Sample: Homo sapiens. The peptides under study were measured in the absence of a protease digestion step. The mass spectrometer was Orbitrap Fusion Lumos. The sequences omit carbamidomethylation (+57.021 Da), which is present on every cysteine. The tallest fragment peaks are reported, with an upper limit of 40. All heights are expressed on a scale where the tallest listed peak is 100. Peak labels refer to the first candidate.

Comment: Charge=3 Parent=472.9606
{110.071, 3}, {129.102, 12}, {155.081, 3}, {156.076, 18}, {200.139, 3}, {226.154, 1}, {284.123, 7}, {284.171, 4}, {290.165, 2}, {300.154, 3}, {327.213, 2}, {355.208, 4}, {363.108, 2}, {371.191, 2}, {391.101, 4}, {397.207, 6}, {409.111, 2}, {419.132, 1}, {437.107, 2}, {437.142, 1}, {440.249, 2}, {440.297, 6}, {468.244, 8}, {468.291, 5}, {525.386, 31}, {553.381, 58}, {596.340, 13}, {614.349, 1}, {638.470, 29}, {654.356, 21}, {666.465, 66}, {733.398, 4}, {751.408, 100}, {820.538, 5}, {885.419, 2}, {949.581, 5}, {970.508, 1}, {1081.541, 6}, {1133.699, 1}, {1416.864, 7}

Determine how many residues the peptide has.
Number of residues: 13.

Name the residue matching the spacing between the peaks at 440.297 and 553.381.
They sit 113.084 apart, and that matches leucine or isoleucine (L/I) (residue mass 113.084).

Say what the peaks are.
y1 = 156.076 | y2 = 284.171 | y3 = 355.208 | y4 = 468.291 | y6 = 654.356 | y7 = 751.408 | b3 = 327.213 | b4 = 440.297 | b5 = 553.381 | b6 = 666.465 | b8 = 820.538 | b9 = 949.581 | b11 = 1133.699 | y5-H2O++ = 290.165 | y7-H2O = 733.398 | a5 = 525.386 | a6 = 638.470 | p = 1416.864 | internal-PG = 155.081 | internal-AK = 200.139 | internal-PGE = 284.123 | internal-GEL = 300.154 | internal-GELA = 371.191 | internal-LPGE = 397.207 | internal-PGELA = 468.244 | internal-PGELAK = 596.340 | immonium H = 110.071

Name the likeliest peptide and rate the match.
AVRLLLPGELAKH
Confidence in the match: high, 99%

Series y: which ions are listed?
y1, y2, y3, y4, y6 and y7.

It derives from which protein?
Histone H2B type 3-B (H2BC26, Q8N257), residues 98 to 110; number of other genes with the same peptide: 15.